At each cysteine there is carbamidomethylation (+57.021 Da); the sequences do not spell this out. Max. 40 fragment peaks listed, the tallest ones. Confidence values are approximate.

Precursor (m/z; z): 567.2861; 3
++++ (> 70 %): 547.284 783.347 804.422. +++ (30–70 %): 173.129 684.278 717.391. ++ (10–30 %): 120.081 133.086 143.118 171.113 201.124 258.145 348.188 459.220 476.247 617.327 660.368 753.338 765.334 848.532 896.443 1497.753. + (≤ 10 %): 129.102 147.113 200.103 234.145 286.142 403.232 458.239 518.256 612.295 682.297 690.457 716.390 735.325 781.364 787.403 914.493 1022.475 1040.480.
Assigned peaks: 147.11 y1 | 234.15 y2 | 348.19 y3 | 476.25 y4 | 547.28 y5 | 660.37 y6 | 717.39 y7 | 804.42 y8 | 201.12 b2 | 684.28 b7 | 783.35 b8 | 1040.48 b11 | 129.10 y1-H2O | 458.24 y4-H2O | 459.22 y4-NH3 | 787.40 y8-NH3 | 765.33 b8-H2O | 1022.48 b11-H2O | 173.13 a2 | 143.12 LG-CO internal | 171.11 LG internal | 200.10 AQ internal | 258.15 SLG internal
Sequences that fit: {"SLSSLGDVISGLAQNSK plus an aluminium ion in place of three protons (+23.958 Da), site not determined": 0.90}
Precursor neutral mass: 1698.836 Da

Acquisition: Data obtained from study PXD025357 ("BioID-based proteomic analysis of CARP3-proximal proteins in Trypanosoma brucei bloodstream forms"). Source species: Trypanosoma brucei. Conditions of this sample: material: cells; time: bloodstream form. Enzymatic digestion was performed using trypsin. Acquisition was done on Q Exactive. Multiply charged fragments may be listed at their singly charged m/z, since the data were charge-deconvoluted.